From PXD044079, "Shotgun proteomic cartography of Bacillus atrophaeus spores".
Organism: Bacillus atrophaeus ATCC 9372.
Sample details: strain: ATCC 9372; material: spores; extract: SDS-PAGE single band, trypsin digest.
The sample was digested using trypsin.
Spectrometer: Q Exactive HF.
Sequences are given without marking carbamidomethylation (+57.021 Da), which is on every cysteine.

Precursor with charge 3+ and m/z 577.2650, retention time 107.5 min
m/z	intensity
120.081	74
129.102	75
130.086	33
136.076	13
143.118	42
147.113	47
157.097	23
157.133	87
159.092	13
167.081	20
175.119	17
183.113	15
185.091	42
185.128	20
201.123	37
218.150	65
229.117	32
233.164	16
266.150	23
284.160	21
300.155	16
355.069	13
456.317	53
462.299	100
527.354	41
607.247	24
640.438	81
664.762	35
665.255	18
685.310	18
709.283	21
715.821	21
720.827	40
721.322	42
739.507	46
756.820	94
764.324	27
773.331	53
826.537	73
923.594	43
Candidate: ALDMLEASPVQGFDAK plus a calcium ion in place of two protons (+37.947 Da), site not determined
Chance of being right: 40%
Could also be: none found
Neutral mass: 1728.773 Da
Explained peaks: 157.133 is a2, 129.102 is y1-H2O, 120.081 is Imm-F, 218.150 is y2, 773.331 is y14^2+, 147.113 is y1, 201.123 is y2-NH3, 130.086 is y1-NH3, 764.324 is y14-H2O^2+, 266.150 is int SPV-H2O, 284.160 is int SPV, 715.821 is y13^2+, 185.128 is b2, 300.155 is b3